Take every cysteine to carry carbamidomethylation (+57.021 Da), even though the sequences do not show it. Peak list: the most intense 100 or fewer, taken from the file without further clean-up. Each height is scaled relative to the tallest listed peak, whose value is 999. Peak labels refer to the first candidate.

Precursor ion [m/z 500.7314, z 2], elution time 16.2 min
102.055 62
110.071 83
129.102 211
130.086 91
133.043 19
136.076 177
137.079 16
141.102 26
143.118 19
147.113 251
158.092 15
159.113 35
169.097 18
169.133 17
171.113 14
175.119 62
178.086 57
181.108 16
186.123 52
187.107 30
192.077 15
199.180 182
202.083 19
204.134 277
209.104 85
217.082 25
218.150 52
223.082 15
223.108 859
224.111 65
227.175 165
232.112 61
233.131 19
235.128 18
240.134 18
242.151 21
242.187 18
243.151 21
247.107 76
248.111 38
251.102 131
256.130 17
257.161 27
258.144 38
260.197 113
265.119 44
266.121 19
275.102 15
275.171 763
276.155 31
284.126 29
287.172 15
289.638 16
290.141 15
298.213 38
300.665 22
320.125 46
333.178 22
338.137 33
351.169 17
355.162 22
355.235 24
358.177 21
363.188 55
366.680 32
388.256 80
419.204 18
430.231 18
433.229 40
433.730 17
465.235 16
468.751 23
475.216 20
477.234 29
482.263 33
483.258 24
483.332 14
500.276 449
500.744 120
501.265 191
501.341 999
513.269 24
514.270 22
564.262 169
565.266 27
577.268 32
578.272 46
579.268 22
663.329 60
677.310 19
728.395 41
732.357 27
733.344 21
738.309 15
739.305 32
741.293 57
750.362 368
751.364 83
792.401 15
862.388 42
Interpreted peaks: 147.113 y1+ +K, 276.155 y2+ +E, 363.188 y3+ +S, 477.234 y4+ +N, 564.262 y5+ +S, 663.329 y6+ +V, 750.362 y7+ +S, 251.102 b2+ +SY, 338.137 b3+ +S, 129.102 y1-H2O+, 130.086 y1-NH3+, 258.144 y2-H2O+, 732.357 y7-H2O+, 366.680 y7-H2O++, 320.125 b3-H2O+, 223.108 a2+, 102.055 immonium E, 136.076 immonium Y, 137.079 immonium Y iso1, 224.111 a2+ iso1, 565.266 y5+ iso1, 751.364 y7+ iso1
Match: SYSVSNSEK
ID confidence: 99%
Other candidates: none found
Elemental formula: C41H65N11O18; Precursor mass error: -2.7 ppm; Backbone bonds with an ion: 7 of 8; Protein: Cathepsin B (CTSB, P07858); Position in protein: 229-237; Neutral mass: 999.448 Da; Order taken from the database: S1-Y2

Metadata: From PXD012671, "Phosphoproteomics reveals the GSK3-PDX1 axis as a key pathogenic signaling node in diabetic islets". The study's record names Homo sapiens and Mus musculus. Experimental condition: material: pancreatic islets. Digested with trypsin. Instrument: Q Exactive, HCD.